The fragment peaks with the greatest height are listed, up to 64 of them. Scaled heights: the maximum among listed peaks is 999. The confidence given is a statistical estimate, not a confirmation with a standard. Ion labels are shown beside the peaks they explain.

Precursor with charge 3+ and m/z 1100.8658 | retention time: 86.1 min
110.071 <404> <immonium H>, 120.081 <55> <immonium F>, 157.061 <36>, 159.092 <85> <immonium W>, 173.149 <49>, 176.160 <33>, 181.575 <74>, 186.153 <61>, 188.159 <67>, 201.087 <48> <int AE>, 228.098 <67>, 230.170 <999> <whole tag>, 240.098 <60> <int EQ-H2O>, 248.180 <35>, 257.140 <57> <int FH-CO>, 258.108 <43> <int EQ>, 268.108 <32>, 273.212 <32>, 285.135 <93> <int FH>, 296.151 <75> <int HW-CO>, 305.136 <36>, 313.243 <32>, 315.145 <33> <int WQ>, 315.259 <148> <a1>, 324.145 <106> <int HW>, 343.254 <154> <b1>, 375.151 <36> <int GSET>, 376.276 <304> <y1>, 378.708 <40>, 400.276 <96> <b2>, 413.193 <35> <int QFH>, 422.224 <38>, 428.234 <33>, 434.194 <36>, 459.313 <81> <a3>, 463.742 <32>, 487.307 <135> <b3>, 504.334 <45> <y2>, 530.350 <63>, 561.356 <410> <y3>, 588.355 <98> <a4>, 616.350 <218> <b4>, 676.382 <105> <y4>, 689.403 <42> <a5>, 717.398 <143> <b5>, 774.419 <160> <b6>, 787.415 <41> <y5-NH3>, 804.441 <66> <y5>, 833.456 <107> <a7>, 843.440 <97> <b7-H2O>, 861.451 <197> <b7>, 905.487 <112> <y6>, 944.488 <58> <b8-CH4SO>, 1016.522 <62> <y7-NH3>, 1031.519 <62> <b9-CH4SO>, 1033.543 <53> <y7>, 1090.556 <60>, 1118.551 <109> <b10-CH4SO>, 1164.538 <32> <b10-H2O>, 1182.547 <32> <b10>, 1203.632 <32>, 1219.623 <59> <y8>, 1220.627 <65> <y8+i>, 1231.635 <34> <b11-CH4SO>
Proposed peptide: (tmt)-LGSETGSM(ox)SSISSAEQFHWQTQDGQK(tmt)
Confidence: 0.99
PTMs: a TMT 6/10/11-plex tag on the N-terminus, oxidation on M8 and a TMT 6/10/11-plex tag on K26
Elemental formula: C134[13C]8H220N36[15N]2O50S
Monoisotopic mass: 3299.5770 Da
Precursor error: -0.4 ppm
Matched intensity: 86%
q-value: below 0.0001
Protein: Catenin delta 2 (Ctnnd2, E9QKH8)
Organism: Mus musculus

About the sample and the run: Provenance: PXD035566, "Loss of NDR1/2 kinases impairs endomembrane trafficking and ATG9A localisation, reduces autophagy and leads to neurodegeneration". The sample was sourced from Mus musculus. Conditions of this sample: strain: C57BL/6J background; material: hippocampus; time: postnatal day 20; extract: total proteome (phospho-enrichment flow-through), high-pH reversed-phase fraction; tmt mix: 5 control and 5 Ndr1/2 double knockout hippocampi; fraction: high-pH fraction 4. Proteolysis: trypsin. Recorded with HCD fragmentation (instrument: Orbitrap Eclipse).